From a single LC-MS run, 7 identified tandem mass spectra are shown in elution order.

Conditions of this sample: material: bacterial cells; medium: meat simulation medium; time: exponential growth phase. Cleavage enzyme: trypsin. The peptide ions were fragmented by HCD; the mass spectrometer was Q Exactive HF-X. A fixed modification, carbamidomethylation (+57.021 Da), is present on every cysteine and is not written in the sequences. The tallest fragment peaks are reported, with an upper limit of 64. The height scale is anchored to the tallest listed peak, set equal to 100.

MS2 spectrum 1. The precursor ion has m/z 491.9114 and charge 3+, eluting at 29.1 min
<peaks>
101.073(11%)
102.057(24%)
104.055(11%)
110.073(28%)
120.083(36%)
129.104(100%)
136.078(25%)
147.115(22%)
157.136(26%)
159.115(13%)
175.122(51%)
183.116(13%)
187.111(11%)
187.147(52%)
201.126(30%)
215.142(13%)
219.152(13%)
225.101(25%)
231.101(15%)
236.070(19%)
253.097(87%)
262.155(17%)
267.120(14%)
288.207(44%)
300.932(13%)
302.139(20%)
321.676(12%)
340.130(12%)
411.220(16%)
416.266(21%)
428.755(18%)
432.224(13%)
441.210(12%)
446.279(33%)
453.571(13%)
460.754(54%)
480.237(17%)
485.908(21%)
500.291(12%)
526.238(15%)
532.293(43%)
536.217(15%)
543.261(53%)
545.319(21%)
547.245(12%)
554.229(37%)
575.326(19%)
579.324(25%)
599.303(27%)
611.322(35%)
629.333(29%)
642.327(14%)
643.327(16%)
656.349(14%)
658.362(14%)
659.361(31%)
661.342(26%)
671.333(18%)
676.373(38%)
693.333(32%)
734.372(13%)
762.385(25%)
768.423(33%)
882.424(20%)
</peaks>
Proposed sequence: DHSVDVKEM(+15.99)EIR - very strong, 99%
Peaks accounted for:
102.057,immonium E
104.055,immonium M
110.073,immonium H
175.122,y1+
225.101,a2+
253.097,b2+
288.207,y2+
302.139,SVD internal
340.130,b3+
411.220,y6++
428.755,y7-CH4SO++
453.571,y11+++
460.754,y7++
485.908,parent-H2O+++
500.291,y4-CH4SO+
536.217,b5-H2O+
554.229,b5+
579.324,y10-CH4SO++
611.322,y10++
629.333,y5-CH4SO+
671.333,y11-NH3++
693.333,y5+

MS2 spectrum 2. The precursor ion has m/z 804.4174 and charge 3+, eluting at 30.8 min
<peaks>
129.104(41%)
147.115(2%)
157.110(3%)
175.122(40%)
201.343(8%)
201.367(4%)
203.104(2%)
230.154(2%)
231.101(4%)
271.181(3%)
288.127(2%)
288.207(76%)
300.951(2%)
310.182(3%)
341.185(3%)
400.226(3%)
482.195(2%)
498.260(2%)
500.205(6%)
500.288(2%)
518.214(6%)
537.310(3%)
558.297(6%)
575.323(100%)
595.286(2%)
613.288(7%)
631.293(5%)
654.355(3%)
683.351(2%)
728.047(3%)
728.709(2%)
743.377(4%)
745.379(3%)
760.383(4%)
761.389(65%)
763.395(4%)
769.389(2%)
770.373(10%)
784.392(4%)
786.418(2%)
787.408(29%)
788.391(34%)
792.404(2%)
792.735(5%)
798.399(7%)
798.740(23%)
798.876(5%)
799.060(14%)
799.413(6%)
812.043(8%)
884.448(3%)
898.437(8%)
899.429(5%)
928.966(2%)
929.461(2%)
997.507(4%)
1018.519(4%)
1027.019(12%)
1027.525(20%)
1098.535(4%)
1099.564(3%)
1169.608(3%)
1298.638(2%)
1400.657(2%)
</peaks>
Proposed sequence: ETKPVAEEKTEATVNTNASTYK - strong, 90%
Peaks accounted for:
129.104,y1-H2O+
147.115,y1+
203.104,a2+
231.101,b2+
310.182,y2+
341.185,b3-H2O+
498.260,y4+
537.310,b5-H2O+
683.351,y6+
784.392,y7+
798.740,parent-NH3+++
884.448,b8+
898.437,y8+
928.966,y17++
929.461,y17++ M+1
997.507,y9+
1027.019,y19++
1027.525,y19++ M+1
1298.638,y12+

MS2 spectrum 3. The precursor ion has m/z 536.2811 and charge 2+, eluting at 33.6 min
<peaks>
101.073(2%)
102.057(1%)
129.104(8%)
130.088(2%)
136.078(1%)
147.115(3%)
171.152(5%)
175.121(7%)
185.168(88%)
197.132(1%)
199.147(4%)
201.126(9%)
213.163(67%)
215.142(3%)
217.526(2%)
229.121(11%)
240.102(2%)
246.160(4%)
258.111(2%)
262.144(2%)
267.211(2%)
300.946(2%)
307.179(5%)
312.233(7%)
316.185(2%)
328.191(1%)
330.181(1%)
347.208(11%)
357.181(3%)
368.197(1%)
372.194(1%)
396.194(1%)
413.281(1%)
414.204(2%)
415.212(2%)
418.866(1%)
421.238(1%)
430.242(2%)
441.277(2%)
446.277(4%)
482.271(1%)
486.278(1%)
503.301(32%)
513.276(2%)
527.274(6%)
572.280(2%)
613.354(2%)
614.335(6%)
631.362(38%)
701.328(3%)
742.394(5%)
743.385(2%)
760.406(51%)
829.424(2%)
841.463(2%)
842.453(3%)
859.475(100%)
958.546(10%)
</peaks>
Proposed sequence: ELKEFYDK - strong, 90%
Peaks accounted for:
102.057,a1+
129.104,y1-H2O+
130.088,y1-NH3+
136.078,immonium Y
147.115,y1+
215.142,a2+
262.144,y2+
415.212,y6++
482.271,b4-H2O+
527.274,parent-H2O++
572.280,y4+
701.328,y5+
829.424,y6+
Probably co-isolated: IVVEQGVTAR, 2+, precursor 536.32. Ions: y1+ 175.121, b2+ 213.163, y2+ 246.160, b3+ 312.233, y3+ 347.208, b4+ 441.277, y4+ 446.277, y5+ 503.301, y6+ 631.362, y7+ 760.406, y8+ 859.475, y9+ 958.546

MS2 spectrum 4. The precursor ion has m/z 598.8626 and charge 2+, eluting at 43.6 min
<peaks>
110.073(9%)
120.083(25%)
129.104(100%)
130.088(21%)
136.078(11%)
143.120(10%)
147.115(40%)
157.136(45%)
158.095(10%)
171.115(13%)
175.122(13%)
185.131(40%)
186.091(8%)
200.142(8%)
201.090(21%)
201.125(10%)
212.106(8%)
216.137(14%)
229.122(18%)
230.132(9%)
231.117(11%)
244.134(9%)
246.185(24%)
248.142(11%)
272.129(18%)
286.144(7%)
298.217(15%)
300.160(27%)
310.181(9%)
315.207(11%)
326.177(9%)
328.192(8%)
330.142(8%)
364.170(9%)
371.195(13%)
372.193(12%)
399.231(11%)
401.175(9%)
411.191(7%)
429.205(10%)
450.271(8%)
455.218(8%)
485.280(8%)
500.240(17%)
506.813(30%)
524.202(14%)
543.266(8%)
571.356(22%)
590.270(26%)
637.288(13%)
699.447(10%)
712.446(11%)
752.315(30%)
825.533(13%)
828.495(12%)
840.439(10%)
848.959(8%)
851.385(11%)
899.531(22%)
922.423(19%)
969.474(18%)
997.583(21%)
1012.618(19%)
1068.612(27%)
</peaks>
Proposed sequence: KAGDIIPEVVR - strong, 90%
Peaks accounted for:
158.095,y1-NH3+
175.122,y1+
200.142,b2+
372.193,b4+
485.280,b5+
712.446,y6+
825.533,y7+
997.583,y9+
1068.612,y10+
Probably co-isolated: QFAVDICGCK, 2+, precursor 599.28. Ions: y1+ 147.115, y3+ 364.170, y4+ 524.202, y5+ 637.288, y6+ 752.315, y7+ 851.385, y8+ 922.423

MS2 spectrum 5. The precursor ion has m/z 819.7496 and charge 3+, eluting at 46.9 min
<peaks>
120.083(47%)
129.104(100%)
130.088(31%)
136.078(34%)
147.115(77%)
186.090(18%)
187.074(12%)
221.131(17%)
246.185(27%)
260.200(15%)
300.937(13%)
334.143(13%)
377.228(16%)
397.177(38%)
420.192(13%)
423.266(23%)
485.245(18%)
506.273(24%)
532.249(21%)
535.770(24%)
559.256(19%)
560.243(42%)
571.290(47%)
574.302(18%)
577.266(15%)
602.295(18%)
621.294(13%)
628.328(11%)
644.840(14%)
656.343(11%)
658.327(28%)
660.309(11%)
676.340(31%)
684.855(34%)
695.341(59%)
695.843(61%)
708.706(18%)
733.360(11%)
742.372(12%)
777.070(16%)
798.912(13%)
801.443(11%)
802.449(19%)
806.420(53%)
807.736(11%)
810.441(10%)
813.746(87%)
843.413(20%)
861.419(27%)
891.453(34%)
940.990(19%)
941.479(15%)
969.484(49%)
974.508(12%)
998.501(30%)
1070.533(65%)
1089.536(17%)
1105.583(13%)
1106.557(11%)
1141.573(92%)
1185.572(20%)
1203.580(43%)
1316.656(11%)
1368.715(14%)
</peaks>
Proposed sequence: EGFKDVGQLDGGIATYGKDEMVK - very strong, 99%
Peaks accounted for:
120.083,immonium F
129.104,y1-H2O+
130.088,y1-NH3+
136.078,immonium Y
147.115,y1+
186.090,GQ internal
187.074,b2+
246.185,y2+
334.143,b3+
377.228,y3+
485.245,y8++
506.273,y4+
535.770,y9++
559.256,b5-H2O+
560.243,b5-NH3+
571.290,y10++
577.266,b5+
602.295,b12++
621.294,y5+
656.343,y12++
658.327,b6-H2O+
676.340,b6+
684.855,y13++
708.706,y20+++
733.360,b7+
742.372,y14++
798.912,y15++
806.420,y7+
813.746,parent-H2O+++
843.413,b8-H2O+
861.419,b8+
891.453,y17++
940.990,y18++
969.484,y8+
974.508,b9+
998.501,y19++
1070.533,y9+
1089.536,b10+
1141.573,y10+
1185.572,b12-H2O+
1203.580,b12+
1316.656,b13+

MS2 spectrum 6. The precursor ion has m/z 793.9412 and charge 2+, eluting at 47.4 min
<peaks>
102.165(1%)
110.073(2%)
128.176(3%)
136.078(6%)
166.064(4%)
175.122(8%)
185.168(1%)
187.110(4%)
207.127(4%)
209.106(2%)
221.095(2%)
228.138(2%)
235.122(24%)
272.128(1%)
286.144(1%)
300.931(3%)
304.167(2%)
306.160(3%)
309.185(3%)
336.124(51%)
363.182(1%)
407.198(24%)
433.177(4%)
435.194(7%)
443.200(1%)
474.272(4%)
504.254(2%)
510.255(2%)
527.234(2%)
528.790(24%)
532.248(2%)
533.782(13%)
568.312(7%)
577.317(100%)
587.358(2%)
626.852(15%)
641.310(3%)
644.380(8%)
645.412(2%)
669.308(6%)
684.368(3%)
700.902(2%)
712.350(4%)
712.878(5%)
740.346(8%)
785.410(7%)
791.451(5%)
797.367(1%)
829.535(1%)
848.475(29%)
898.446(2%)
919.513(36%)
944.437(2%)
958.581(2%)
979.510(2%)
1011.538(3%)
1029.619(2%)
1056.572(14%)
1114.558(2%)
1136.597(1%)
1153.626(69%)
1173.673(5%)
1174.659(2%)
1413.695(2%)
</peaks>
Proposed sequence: ADVQGSAEALAASLRK - strong, 90%
Peaks accounted for:
286.144,b3+
645.412,y6+
700.902,y14++
829.535,y8+
958.581,y9+
1029.619,y10+
1173.673,y12+
Probably co-isolated: YGDVPHAGFGLGLER, 2+, precursor 794.41. Ions: y1+ 175.122, b2+ 221.095, y2+ 304.167, b3+ 336.124, b4+ 435.194, y4+ 474.272, b5+ 532.248, y5+ 587.358, y6+ 644.380, b6+ 669.308, b7+ 740.346, y7+ 791.451, b8+ 797.367, y8+ 848.475, y9+ 919.513, b9+ 944.437, y10+ 1056.572, y11+ 1153.626, b14+ 1413.695

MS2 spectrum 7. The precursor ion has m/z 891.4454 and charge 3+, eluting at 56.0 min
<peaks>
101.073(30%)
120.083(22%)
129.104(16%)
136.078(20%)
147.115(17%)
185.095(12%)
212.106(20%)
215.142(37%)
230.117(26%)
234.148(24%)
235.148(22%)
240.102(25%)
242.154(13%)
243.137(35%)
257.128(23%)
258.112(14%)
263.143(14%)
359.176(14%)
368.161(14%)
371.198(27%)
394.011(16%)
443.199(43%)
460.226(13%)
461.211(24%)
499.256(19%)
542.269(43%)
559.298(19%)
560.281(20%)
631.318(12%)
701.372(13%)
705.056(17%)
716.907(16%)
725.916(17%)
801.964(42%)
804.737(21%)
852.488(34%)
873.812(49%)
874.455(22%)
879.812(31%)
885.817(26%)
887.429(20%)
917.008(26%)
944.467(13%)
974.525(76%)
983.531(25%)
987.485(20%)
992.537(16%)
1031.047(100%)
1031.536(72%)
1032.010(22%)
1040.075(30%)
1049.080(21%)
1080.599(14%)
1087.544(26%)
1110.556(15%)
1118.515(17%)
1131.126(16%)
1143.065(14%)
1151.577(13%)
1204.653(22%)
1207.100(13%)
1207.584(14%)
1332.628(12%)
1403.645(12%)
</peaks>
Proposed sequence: IEQQLSSLLQEADVEDDKSFYSK - strong, 90%
Peaks accounted for:
101.073,immonium Q
120.083,immonium F
129.104,y1-H2O+
136.078,immonium Y
147.115,y1+
215.142,a2+
234.148,y2+
243.137,b2+
371.198,b3+
499.256,b4+
631.318,y5+
887.429,y15++
987.485,y17++
1087.544,y19++
1118.515,y9+
1143.065,y20-NH3++
1151.577,y20++
1207.100,y21-NH3++
1403.645,y12+